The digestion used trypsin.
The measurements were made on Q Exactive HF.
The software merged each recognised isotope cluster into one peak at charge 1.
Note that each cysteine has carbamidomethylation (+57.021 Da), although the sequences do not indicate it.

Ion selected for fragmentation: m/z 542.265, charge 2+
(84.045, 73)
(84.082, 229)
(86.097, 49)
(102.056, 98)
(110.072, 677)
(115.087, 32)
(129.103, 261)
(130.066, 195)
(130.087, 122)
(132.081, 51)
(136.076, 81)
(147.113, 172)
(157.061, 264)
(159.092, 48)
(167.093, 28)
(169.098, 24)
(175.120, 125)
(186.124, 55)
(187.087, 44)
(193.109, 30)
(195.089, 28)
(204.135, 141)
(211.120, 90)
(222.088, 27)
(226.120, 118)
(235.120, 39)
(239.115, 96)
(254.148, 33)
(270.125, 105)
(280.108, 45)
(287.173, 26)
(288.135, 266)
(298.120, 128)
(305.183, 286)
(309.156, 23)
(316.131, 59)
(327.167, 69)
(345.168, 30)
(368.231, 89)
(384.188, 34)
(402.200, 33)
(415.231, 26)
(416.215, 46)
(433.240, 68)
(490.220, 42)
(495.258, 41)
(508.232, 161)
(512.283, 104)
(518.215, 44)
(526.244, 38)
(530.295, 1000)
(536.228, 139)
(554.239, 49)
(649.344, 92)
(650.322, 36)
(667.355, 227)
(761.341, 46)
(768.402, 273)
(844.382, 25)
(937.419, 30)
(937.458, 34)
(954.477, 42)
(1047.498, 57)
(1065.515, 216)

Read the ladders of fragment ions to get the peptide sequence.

Precursor (2+) at m/z 542.265: neutral mass 1082.515 Da.

We read the y series from the C-terminus, starting from water plus a proton (19.018):
y1 147.113: +128.095 = K
y2 204.135: +57.022 = G
y3 305.183: +101.048 = T
y4 433.240: +128.057 = Q
y5 530.295: +97.055 = P
y6 667.355: +137.060 = H
y7 768.402: +101.047 = T
y8 954.477: +186.075 = W
Difference between MH+ and the last y ion: 129.05 = E

Reading from the N-terminal end, the b series starts at a proton (1.007):
b2 316.131: +315.124 = a gap (could be E + W, in either order)
b4 554.239: +238.108 = a gap (could be H + T, in either order)
b(n) 937.419: +383.180 = a gap (residues unknown)
MH+ - H2O - last b ion: 128.09 = K

So the match is EWTHPQTGK, and its mass works out to 1082.515 Da.

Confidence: high, 99%
Peak labels: {"84.045": "imm(E-18)", "84.082": "imm(K-17)", "102.056": "a1", "110.072": "imm(H)", "129.103": "y1-18", "130.087": "y1-17", "147.113": "y1", "159.092": "imm(W)", "186.124": "y2-18", "204.135": "y2", "211.120": "internal-TH-28", "226.120": "internal-PQ", "235.120": "internal-HP", "239.115": "internal-TH", "287.173": "y3-18", "288.135": "a2", "298.120": "b2-18", "305.183": "y3", "309.156": "internal-PQT-18", "316.131": "b2", "327.167": "internal-PQT", "384.188": "internal-PQTG", "415.231": "y4-18", "416.215": "y4-17", "433.240": "y4", "512.283": "y5-18", "526.244": "a4", "530.295": "y5", "536.228": "b4-18", "554.239": "b4", "649.344": "y6-18", "650.322": "y6-17", "667.355": "y6", "761.341": "b6-18", "768.402": "y7", "937.419": "b8", "937.458": "y8-17", "954.477": "y8"}